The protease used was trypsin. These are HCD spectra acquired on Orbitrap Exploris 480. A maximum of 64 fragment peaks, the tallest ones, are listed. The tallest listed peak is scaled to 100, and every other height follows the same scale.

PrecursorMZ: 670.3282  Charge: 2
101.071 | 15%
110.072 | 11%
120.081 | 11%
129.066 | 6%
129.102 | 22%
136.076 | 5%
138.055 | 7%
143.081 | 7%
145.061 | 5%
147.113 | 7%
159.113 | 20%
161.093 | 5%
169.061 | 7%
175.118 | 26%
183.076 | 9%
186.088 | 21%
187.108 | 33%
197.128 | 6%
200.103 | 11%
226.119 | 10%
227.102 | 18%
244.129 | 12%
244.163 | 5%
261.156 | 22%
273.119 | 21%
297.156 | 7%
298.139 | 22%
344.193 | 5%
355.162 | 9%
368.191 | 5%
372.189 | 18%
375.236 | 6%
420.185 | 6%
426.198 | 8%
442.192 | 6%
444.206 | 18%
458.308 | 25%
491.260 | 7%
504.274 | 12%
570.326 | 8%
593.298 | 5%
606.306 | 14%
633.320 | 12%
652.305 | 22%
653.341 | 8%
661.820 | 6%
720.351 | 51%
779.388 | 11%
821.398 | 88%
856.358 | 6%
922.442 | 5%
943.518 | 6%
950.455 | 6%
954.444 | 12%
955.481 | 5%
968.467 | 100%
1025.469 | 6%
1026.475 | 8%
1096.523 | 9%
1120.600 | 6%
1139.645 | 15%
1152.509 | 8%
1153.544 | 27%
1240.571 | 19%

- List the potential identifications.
  VSGQFTSEESLR (confidence 0.99)

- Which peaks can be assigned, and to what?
  Q immonium 101.071
F immonium 120.081
internal-SG 145.061
a2 159.113
y1 175.118
internal-GQ 186.088
b2 187.108
b3-H2O 226.119
b3 244.129
internal-SGQ 273.119
a4 344.193
b4-NH3 355.162
b4 372.189
y3 375.236
internal-SGQF 420.185
y4 504.274
y5 633.320
parent-NH3²⁺ 661.820
y6 720.351
y7 821.398
y8-H2O 950.455
y8 968.467
y9 1096.523
y10 1153.544
y11 1240.571

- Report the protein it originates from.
  ACR family transporter protein (pRL120698, Q1M3B8, Rhizobium johnstonii), residues 234 to 245 (other genes whose proteins hold it: 8).

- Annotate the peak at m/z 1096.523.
  m/z 1096.523 is assigned as y9, that is, the last 9 residues (QFTSEESLR), charge 1+.

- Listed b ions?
  b2, b3 and b4.

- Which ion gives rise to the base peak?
  It is y8 at m/z 968.467: the last 8 residues (FTSEESLR), charge 1+.